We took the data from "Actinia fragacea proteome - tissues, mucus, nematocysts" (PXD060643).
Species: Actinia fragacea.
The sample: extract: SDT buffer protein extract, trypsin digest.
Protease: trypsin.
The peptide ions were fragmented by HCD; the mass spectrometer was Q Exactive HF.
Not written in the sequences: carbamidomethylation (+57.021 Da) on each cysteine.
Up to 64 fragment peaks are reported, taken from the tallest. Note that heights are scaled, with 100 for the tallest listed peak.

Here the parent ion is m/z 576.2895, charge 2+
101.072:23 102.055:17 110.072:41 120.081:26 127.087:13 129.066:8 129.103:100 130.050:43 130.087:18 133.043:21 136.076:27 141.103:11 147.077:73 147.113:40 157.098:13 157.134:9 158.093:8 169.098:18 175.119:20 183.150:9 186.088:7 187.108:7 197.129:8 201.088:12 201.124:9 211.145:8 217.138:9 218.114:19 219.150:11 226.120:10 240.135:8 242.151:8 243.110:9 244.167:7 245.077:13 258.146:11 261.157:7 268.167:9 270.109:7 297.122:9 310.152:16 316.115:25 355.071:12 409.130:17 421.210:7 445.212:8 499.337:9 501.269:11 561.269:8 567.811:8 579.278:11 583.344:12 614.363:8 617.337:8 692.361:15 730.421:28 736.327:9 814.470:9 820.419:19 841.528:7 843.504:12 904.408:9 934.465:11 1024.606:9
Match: KYEASLQNAQ
Posterior probability: 98%
Calculated monoisotopic mass: 1150.5619 Da
Explained intensity: 29%
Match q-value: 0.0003
Measured neutral mass: 1150.564 Da
Peaks accounted for:
y1	147.08
y1-NH3	130.05
immonium Y	136.08
immonium Q	101.07
y2	218.11
b7	820.42
immonium E	102.06
b6	692.36
y2-NH3	201.09
b5	579.28
b8	934.47
b5-H2O	561.27
y1-H2O	129.07
b3	421.21